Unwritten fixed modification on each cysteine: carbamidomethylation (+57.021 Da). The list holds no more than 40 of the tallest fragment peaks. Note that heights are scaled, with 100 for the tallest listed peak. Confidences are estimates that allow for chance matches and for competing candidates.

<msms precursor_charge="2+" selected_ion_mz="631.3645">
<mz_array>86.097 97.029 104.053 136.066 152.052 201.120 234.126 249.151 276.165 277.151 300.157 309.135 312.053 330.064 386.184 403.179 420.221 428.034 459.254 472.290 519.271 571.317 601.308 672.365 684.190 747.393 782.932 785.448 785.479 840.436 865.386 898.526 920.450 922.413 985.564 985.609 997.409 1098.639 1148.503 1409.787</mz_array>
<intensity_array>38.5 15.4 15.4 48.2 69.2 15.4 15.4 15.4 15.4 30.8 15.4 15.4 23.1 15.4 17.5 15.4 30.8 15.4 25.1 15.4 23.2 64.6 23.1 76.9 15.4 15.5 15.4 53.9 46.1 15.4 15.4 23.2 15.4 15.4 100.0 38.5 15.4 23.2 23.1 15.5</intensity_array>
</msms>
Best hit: YLSLLTGELPR (prob. 99%)
Modified residues: none
Molecular formula: C58H96N14O17
Calculated monoisotopic mass: 1260.7078 Da
Share of listed intensity explained: 40%
Cleavages seen: 6 of 10
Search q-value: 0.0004
Source protein: Protein YdcF (ydcF, P34209)
Location: 208-218
Protein's organism: Escherichia coli
Neutral mass: 1260.714 Da
Residues whose order the peaks leave open: G7-R11
Interpreted peaks: 985.564 [y9], 672.365 [y6], 571.317 [y5], 785.448 [y7], 86.097 [L/I immonium], 277.151 [b2], 459.254 [b4-H2O], 898.526 [y8], 1098.639 [y10]

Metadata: The sample was obtained from Escherichia coli. Experimental condition: extract: phosphopeptide enrichment. Cleavage enzyme: trypsin. Mass spectrometer used: TripleTOF 5600.